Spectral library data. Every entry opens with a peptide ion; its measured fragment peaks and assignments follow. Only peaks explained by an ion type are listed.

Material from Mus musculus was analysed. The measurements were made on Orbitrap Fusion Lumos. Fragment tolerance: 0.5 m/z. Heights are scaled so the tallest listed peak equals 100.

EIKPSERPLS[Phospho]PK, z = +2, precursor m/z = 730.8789
129.1	100	y1-H2O
147.1	7	y1
215.1	19	a2
225.1	4	b2-H2O
244.2	14	y2
313.2	7	y3-H3PO4
353.3	4	b3-H2O
497.4	10	y8 2+
523.2	6	y5-H3PO4
679.5	5	y6-H3PO4
895.5	5	y8-H3PO4
992.6	60	y9-H3PO4
993.5	50	y8
994.5	11	y8 iso1
1090.5	11	y9
1091.5	8	y9 iso1
1120.7	9	y10-H3PO4
1121.7	6	y10-H3PO4 iso1
Chance of being right: 0.95
Alternative assignments: EIKPS[Phospho]ERPLSPK (prob. 0.05)

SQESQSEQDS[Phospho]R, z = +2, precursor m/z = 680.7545
175.2	21	y1
188.1	14	a2
198.1	11	b2-H2O
199.1	24	b2-NH3
216.1	100	b2
244.2	28	y2-H3PO4
327.1	19	b3-H2O
328.2	21	b3-NH3
342.1	17	y2
345.1	33	b3
359.2	10	y3-H3PO4
432.4	14	b4
487.2	25	y4-H3PO4
585.2	13	y4
616.3	20	y5-H3PO4
617.3	11	y5-H3PO4 iso1
703.3	69	y6-H3PO4
704.4	17	y6-H3PO4 iso1
801.4	25	y6
831.5	18	y7-H3PO4
918.4	67	y8-H3PO4
919.4	26	y8-H3PO4 iso1
1016.4	12	y8
1047.4	46	y9-H3PO4
1048.5	35	y9-H3PO4 iso1
1145.4	10	y9
Chance of being right: 0.99

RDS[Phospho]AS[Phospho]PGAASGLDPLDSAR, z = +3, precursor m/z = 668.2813
129.1	13	a1
157.1	15	y1-H2O
175.2	27	y1
254.1	9	b2-H2O
272.1	48	b2
329.9	33	y6 2+
333.2	24	y3
341.1	11	b3-H3PO4
367.2	18	b7-H3PO4 2+
402.7	18	b8-H3PO4 2+
416.2	9	b7 2+
448.3	18	y4
561.3	19	y5
579.2	47	b5-H3PO4
580.2	15	b5-H3PO4 iso1
658.4	100	y6
659.3	35	y6 iso1
733.3	15	b7-H3PO4
773.4	28	y7
774.4	12	y7 iso1
831.2	20	b7
902.3	10	b8
943.5	15	y9
944.5	9	y9 iso1
1030.5	17	y10
1031.5	9	y10 iso1
1101.5	8	y11
Chance of being right: 0.99